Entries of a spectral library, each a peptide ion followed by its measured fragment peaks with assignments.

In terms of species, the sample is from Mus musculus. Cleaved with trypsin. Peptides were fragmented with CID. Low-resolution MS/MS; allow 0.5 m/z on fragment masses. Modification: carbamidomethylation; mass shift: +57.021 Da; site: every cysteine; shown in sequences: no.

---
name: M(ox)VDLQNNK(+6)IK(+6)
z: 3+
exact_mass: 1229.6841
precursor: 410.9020
masses: [120.00,191.14,219.08,220.16,223.05,229.04,236.10,247.08,264.20,282.19,292.36,301.14,304.16,306.29,315.02,316.19,316.98,317.61,331.13,332.92,338.17,365.47,367.18,370.19,374.76,375.59,379.03,381.71,383.24,384.91,386.21,389.73,393.41,394.17,395.17,396.22,399.88,401.37,402.37,405.13,435.33,460.32,467.41,477.15,492.94,493.85,502.76,513.24,514.26,515.40,516.38,533.95,542.34,547.39,557.28,558.28,559.22,560.22,600.10,601.31,602.41,603.21,607.31,608.16]
heights: [3,4,10,3,6,3,3,3,3,3,4,3,4,2,8,4,100,4,3,12,4,4,3,3,4,3,3,3,8,3,3,56,6,3,4,2,8,9,8,28,4,2,3,3,20,5,4,3,5,4,3,2,4,3,5,5,5,3,3,6,6,4,9,4]
assignment: [null,null,"a2",null,null,null,null,"b2",null,null,null,null,null,null,"y5 2+",null,null,null,null,null,null,null,null,null,null,null,null,null,"y3-NH3",null,null,null,null,null,null,null,null,null,null,"precursor-H2O 3+",null,null,null,null,"y8 2+",null,null,null,null,null,null,null,null,null,null,null,null,null,null,null,null,null,null,null]
Posterior probability: 0.99